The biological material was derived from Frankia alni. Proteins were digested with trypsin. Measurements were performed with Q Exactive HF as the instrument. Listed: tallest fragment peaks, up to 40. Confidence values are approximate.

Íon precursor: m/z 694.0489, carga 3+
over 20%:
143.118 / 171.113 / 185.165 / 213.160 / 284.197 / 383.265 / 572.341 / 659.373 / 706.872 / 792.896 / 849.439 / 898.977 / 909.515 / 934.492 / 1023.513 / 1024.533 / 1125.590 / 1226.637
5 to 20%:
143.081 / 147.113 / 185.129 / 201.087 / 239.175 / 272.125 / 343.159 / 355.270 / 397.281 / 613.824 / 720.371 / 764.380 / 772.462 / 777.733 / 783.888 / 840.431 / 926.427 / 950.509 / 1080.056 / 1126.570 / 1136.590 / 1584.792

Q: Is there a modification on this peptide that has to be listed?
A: Modifications to report: none.

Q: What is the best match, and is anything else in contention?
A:
1. VLAVLGDSVTTDHISPAGSIK (confidence 99%)

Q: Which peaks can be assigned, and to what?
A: {"147.113": "y1", "572.341": "y6", "659.373": "y7", "772.462": "y8", "909.515": "y9", "1125.590": "y11", "1226.637": "y12", "613.824": "y12(2+)", "706.872": "y14(2+)", "764.380": "y15(2+)", "1584.792": "y16", "792.896": "y16(2+)", "849.439": "y17(2+)", "898.977": "y18(2+)", "934.492": "y19(2+)", "213.160": "b2", "284.197": "b3", "383.265": "b4", "783.888": "y16-H2O(2+)", "840.431": "y17-H2O(2+)", "185.165": "a2", "355.270": "a4", "143.118": "internal AV-CO", "171.113": "internal AV", "185.129": "internal LA", "397.281": "internal LAVL"}

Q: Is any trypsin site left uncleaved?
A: None present.

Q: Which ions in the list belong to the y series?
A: y1, y6, y7, y8, y9, y11, y12, y14, y15, y16, y17, y18 and y19.

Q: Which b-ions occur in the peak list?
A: b2, b3 and b4.

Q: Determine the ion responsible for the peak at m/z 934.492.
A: The m/z 934.492 peak is y19(2+), meaning the last 19 residues (AVLGDSVTTDHISPAGSIK), charge 2+.